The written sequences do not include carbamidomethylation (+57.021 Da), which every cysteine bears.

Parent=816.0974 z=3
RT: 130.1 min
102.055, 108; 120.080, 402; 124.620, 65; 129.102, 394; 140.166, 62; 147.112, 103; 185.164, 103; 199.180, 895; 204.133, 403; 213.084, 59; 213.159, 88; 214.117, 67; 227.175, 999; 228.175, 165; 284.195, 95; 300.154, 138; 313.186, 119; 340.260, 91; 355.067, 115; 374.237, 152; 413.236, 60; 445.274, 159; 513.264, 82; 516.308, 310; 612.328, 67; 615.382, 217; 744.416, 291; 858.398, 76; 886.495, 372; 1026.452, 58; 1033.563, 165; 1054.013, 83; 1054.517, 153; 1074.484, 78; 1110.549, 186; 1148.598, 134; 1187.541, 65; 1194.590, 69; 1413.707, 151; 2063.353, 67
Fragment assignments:
mz,ion
204.133,y2
374.237,y4
445.274,y5
516.308,y6
615.382,y7
744.416,y8
886.495,y10
1033.563,y11
1148.598,y12
1054.013,y21^2
1110.549,y22^2
227.175,b2
340.260,b3
1413.707,b13
199.180,a2
214.117,internal AAA
284.195,internal LLG
300.154,internal LGE
313.186,internal VAAA
413.236,internal LLGE
102.055,imm. E
120.080,imm. F
1054.517,y21^2 iso1
Peptide candidates:
  LLLGEGVEKEETDFAAEVAAAVKG (confidence 0.90)
PTMs: none
Explained intensity: 77%
Bond coverage: 11 of 23
Measured neutral mass: 2445.270 Da

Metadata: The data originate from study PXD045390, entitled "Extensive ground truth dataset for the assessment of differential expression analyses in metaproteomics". Protease used: trypsin. Fragment spectra were generated by HCD and measured on Orbitrap Exploris 480.